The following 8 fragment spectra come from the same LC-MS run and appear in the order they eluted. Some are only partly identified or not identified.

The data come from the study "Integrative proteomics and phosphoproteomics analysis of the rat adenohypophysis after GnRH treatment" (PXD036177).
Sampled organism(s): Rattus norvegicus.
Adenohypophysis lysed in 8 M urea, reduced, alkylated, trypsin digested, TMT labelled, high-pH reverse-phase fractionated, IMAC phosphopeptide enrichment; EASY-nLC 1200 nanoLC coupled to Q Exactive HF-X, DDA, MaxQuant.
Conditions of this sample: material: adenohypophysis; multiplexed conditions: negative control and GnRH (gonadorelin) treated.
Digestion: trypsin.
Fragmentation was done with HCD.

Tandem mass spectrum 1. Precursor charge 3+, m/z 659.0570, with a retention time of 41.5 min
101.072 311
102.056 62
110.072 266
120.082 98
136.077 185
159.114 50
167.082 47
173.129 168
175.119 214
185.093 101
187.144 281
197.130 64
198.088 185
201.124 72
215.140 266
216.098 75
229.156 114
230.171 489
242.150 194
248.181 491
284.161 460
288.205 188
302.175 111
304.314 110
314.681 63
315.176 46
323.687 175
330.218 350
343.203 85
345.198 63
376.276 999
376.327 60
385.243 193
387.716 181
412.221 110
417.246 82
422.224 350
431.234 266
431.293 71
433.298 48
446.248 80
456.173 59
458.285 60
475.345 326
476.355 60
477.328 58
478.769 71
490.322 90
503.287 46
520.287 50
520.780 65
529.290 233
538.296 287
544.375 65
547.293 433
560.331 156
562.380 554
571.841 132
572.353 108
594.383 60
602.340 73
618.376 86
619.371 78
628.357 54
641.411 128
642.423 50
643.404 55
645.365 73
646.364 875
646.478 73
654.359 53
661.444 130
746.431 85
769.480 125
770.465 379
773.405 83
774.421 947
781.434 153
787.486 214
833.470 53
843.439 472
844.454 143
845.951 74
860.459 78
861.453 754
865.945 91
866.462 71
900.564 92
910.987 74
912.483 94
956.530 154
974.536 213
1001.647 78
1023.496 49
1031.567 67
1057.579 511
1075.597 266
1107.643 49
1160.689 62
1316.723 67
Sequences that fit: {"[TMT6plex]-DTTVQSLTLQPSVK[TMT6plex]": 0.99}
Assigned peaks:
y1: 376.28
y2: 475.35
y3: 562.38
y4(2+): 330.22
y5: 787.49
y6: 900.56
b1: 345.20
b2: 446.25
b3: 547.29
b4: 646.36
b5: 774.42
b6: 861.45
b7: 974.54
b8: 1075.60
b10: 1316.72
y3-18: 544.38
y4-18: 641.41
y5-18: 769.48
y5-17: 770.47
y5-18(2+): 385.24
b3-18: 529.29
b4-18: 628.36
b6-18: 843.44
b7-18: 956.53
b8-18: 1057.58
a5: 746.43
PS-18 internal: 167.08
TV-28 internal: 173.13
PS internal: 185.09
LT-28 internal: 187.14
LT-18 internal: 197.13
QS-18 internal: 198.09
TV internal: 201.12
LT internal: 215.14
QS internal: 216.10
LQ internal: 242.15
PSV internal: 284.16
QPSV internal: 412.22
imm. Q: 101.07
tag ion: 230.17

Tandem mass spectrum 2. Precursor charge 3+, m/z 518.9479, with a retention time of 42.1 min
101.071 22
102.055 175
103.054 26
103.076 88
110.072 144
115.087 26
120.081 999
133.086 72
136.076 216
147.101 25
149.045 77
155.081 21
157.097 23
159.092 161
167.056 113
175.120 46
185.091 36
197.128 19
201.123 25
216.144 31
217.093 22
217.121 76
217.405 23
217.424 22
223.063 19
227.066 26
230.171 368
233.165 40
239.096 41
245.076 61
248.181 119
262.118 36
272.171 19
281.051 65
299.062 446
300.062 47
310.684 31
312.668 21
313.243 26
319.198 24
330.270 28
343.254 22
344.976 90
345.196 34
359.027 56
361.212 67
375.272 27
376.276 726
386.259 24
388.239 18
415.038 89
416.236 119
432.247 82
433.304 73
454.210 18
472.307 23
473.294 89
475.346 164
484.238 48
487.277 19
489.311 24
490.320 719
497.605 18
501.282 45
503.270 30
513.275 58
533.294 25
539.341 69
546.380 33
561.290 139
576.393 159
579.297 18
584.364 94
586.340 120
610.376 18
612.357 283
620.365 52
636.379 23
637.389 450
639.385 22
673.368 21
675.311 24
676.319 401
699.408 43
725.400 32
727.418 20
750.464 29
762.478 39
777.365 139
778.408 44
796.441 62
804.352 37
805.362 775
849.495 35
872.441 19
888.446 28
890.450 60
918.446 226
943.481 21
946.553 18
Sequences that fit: {"[TMT6plex]-MAEDELFNK[TMT6plex]": 0.99}
Assigned peaks:
y1: 376.28
y2: 490.32
y3: 637.39
y3(2+): 319.20
b1: 361.21
b2: 432.25
b3: 561.29
b4: 676.32
b5: 805.36
b6: 918.45
y2-18: 472.31
y2-17: 473.29
y3-17: 620.37
y3-17(2+): 310.68
a3: 533.29
a5: 777.37
a6: 890.45
precursor-17(3+): 513.28
ED-18 internal: 227.07
ED internal: 245.08
FN internal: 262.12
imm. E: 102.06
imm. F: 120.08
tag ion: 230.17

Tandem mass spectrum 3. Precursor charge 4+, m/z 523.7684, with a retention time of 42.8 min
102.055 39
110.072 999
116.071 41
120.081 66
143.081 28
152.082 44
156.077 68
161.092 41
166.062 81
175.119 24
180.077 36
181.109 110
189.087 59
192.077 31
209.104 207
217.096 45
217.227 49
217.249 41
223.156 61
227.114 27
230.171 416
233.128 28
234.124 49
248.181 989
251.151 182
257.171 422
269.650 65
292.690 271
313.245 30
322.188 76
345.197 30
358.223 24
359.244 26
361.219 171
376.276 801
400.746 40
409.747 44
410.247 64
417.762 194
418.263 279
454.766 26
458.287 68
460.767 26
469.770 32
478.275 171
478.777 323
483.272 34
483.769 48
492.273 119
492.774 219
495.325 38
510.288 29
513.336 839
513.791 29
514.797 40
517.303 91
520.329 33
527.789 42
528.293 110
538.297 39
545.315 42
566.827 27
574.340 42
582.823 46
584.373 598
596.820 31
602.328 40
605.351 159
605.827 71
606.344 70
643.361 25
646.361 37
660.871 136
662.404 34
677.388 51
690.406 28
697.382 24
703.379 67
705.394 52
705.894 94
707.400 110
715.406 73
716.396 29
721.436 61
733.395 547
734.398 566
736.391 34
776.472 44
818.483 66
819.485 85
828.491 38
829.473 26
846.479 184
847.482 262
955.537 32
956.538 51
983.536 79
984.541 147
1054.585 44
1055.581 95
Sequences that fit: {"[TMT6plex]-HGNMEEAEHLLQDAIR": 0.90}
Assigned peaks:
y1: 175.12
y3: 359.24
y5: 602.33
y6: 715.41
y7: 828.49
y8(2+): 483.27
b3: 538.30
b3(2+): 269.65
a3: 510.29
imm. E: 102.06
imm. H: 110.07
tag ion: 230.17

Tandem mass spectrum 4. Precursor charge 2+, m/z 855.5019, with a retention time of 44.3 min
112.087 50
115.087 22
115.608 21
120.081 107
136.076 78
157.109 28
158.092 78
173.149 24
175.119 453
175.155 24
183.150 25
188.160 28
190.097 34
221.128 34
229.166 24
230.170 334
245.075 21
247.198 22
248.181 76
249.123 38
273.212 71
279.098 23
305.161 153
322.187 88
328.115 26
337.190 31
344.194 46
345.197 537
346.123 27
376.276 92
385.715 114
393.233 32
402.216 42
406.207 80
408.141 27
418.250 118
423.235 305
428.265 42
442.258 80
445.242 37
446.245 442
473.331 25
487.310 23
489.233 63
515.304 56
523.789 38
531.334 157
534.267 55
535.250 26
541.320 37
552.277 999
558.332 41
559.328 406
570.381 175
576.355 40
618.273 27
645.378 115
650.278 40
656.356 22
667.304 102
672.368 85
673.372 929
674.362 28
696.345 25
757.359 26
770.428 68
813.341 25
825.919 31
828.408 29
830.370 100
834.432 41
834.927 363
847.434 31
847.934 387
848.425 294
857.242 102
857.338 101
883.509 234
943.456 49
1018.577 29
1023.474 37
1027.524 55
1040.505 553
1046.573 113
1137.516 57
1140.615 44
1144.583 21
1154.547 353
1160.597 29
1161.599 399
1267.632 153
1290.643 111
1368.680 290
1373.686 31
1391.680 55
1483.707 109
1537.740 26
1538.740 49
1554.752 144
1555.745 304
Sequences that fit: {"[TMT6plex]-YYQTIEIPPK[TMT6plex]": 0.50}
Assigned peaks:
y1: 376.28
y2: 473.33
y3: 570.38
b1: 393.23
b6: 1027.52
b7: 1140.62
a3: 656.36
imm. Y: 136.08
tag ion: 230.17

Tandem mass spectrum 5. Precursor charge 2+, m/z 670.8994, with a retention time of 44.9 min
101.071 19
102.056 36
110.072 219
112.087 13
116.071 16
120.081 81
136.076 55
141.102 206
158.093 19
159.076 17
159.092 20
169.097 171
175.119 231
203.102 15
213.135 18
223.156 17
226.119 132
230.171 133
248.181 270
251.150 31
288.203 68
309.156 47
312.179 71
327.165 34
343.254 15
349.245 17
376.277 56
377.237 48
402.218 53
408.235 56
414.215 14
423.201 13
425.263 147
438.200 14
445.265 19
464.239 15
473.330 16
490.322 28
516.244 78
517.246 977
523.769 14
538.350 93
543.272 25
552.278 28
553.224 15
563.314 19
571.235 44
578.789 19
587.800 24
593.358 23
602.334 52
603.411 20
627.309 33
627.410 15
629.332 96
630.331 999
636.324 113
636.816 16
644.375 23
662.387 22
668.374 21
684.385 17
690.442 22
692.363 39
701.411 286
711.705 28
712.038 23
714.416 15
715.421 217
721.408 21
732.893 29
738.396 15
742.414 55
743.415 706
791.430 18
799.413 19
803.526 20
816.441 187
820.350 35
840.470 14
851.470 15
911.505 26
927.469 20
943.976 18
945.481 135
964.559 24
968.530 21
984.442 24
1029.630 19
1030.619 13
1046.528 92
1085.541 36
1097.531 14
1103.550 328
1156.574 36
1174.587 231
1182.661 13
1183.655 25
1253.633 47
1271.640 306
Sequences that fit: {"[TMT6plex]-FLLSLPEHR": 0.90}
Assigned peaks:
y1: 175.12
y2: 312.18
y6: 738.40
y7: 851.47
y8: 964.56
b1: 377.24
b2: 490.32
b3: 603.41
b4: 690.44
b5: 803.53
b7: 1029.63
y1-17: 158.09
a1: 349.25
precursor-17(2+): 662.39
imm. E: 102.06
imm. H: 110.07
imm. R-17: 112.09
imm. F: 120.08
tag ion: 230.17

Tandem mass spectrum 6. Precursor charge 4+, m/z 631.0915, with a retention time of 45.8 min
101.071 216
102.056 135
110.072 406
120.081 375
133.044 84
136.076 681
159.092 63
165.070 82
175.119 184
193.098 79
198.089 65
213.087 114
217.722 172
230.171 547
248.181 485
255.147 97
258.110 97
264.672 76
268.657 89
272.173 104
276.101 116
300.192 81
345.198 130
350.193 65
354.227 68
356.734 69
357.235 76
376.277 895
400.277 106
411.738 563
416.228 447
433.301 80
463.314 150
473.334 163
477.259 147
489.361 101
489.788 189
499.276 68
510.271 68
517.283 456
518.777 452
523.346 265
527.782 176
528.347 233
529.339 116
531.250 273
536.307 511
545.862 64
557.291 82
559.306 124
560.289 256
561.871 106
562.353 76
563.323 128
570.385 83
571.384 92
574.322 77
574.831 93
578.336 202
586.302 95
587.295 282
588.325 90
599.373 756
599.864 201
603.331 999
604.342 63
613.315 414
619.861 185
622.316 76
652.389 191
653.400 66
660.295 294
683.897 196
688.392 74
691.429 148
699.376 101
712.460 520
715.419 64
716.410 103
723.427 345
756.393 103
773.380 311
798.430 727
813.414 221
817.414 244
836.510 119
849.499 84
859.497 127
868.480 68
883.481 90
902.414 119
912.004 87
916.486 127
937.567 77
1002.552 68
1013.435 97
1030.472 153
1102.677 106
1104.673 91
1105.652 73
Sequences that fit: {"[TMT6plex]-FK[TMT6plex]EDFLQGGDIGGYC[Carbamidomethyl]K[TMT6plex]": 0.99}
Assigned peaks:
y1: 376.28
y2: 536.31
y2(2+): 268.66
y3: 699.38
y3(2+): 350.19
y4: 756.39
y5: 813.41
b4(2+): 489.79
b5(2+): 563.32
b6(2+): 619.86
b7(2+): 683.90
b10(2+): 798.43
b12(2+): 883.48
imm. Q: 101.07
imm. E: 102.06
imm. F: 120.08
imm. C(cam): 133.04
imm. Y: 136.08
tag ion: 230.17
Looks chimeric with: [TMT6plex]-ILNHDMTLAEFK[TMT6plex] (3+), giving y2 523.35, b3 570.39, y3 652.39, y4 723.43, y5 836.51

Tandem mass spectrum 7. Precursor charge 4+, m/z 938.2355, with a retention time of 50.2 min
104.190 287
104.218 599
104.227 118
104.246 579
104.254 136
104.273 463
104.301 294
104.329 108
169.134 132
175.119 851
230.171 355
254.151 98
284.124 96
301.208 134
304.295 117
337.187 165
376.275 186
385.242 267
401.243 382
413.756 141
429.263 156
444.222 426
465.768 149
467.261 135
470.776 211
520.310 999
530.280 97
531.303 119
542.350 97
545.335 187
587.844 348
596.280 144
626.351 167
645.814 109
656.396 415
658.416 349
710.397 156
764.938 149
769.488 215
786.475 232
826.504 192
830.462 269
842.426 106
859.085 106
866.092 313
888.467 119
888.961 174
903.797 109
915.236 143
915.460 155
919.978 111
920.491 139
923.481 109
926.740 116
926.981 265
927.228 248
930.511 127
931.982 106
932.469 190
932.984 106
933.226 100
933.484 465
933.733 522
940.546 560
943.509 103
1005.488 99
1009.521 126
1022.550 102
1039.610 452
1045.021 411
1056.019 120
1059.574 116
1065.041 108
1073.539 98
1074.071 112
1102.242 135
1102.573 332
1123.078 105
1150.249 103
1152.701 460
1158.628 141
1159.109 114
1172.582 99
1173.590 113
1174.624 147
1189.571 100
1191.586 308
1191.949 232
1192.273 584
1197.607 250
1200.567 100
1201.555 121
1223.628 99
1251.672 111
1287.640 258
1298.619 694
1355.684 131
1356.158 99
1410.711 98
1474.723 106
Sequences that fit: {"[TMT6plex]-MALIQM[Oxidation]GSVEEAVQALIELHNHDLGENHHLR": 0.90}
Assigned peaks:
y1: 175.12
y17(2+): 1009.52
y18(2+): 1073.54
y19(2+): 1123.08
y22(2+): 1287.64
b3: 545.34
b4: 658.42
b5: 786.48
y18-17(2+): 1065.04
b9-18: 1158.63
precursor-18(4+): 933.73
tag ion: 230.17

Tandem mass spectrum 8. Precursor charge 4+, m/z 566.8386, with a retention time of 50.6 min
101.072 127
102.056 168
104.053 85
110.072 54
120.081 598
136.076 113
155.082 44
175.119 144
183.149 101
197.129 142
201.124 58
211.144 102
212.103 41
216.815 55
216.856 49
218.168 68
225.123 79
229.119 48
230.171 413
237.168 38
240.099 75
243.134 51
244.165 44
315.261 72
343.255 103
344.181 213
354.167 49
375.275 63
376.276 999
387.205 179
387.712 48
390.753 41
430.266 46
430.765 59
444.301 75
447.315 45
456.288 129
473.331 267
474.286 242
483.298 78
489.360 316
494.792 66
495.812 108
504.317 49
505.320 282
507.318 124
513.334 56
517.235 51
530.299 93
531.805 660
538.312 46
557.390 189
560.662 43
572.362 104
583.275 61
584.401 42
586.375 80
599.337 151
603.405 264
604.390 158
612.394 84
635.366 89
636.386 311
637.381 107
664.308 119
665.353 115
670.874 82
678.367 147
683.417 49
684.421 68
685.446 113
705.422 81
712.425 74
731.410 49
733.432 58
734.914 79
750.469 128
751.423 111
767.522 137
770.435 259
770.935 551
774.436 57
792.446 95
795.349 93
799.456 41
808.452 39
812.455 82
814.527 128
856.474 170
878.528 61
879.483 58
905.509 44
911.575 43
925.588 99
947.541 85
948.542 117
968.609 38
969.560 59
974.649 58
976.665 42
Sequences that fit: {"[TMT6plex]-NTPGLSGLVDLGPPLVEK[TMT6plex]": 0.99}
Assigned peaks:
y1: 376.28
y2: 505.32
y3: 604.39
y5: 814.53
y6: 911.58
y6(2+): 456.29
y7: 968.61
b4: 599.34
b5: 712.43
b6: 799.46
b7: 856.47
b8: 969.56
y3-18: 586.38
imm. E: 102.06
tag ion: 230.17